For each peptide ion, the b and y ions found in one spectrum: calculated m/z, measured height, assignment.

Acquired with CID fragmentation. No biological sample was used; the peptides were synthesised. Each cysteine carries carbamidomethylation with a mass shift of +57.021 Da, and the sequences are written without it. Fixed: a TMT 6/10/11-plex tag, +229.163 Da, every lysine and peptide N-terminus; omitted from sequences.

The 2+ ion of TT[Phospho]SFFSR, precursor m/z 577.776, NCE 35
175.119  3 (y1)
262.151  4 (y2)
331.218  4 (b1)
409.219  13 (y3)
512.232  20 (b2)
556.288  13 (y4)
599.264  1 (b3)
643.320  100 (y5)
746.332  5 (b4)
893.401  7 (b5)
980.433  1 (b6)

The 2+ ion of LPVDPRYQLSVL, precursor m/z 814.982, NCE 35
343.254  10 (b1)
654.402  100 (b4)
656.385  5 (b9²⁺)
699.901  1 (b10²⁺)
749.435  2 (b11²⁺)
975.562  100 (y8)
1286.710  7 (y11)

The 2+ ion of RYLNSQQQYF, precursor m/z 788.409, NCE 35
329.150  5 (y2)
386.271  5 (b1)
432.250  1 (b5²⁺)
457.208  2 (y3)
496.280  5 (b6²⁺)
549.335  3 (b2)
560.309  15 (b7²⁺)
585.267  2 (y4)
624.338  100 (b8²⁺)
662.419  8 (b3)
705.870  86 (b9²⁺)
713.325  5 (y5)
776.462  6 (b4)
863.494  3 (b5)
991.552  9 (b6)
1119.611  13 (b7)
1247.669  8 (b8)
1410.733  1 (b9)